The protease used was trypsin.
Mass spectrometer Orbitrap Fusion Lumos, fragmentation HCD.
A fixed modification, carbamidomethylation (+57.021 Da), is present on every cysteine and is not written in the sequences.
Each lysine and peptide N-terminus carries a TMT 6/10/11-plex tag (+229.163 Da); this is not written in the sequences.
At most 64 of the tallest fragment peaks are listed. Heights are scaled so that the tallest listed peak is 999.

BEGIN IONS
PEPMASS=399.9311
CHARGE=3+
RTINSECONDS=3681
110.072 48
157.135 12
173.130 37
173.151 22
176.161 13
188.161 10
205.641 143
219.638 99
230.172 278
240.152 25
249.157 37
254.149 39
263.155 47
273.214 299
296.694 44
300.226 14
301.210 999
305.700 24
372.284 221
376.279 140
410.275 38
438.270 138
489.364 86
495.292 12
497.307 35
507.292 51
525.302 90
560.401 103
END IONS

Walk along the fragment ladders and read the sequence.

Precursor m/z = 399.9311, charge = 3+, neutral mass = 1196.771 Da.

The y-ion series, read from the C-terminus, with a start of 19.018 (water plus a proton):
y1 376.279: +357.261 = K(+229.16)
y2 489.364: +113.085 = L/I
y3 560.401: +71.037 = A
From the last y ion to the whole peptide (MH+): 637.38 = a gap that this step does not resolve

The b-ion series, read from the N-terminus, with a start of 1.007 (one proton):
b1 301.210: +300.203 = A with the terminal +229.16
b2 438.270: +137.060 = H
b3 525.302: +87.032 = S

Joining the ladders at b 525.302 and y 560.401: 113.08 = L/I

matched_peptide = AHSIALK; calculated_mass = 1196.765 Da. The ladders do not distinguish L from I.

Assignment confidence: 0.99
Assigned peaks:
376.28 y1
489.36 y2
560.40 y3
301.21 b1
438.27 b2
219.64 b2^2+
525.30 b3
263.16 b3^2+
507.29 b3-H2O
254.15 b3-H2O^2+
273.21 a1
410.28 a2
497.31 a3
110.07 immonium H
230.17 cleaved tag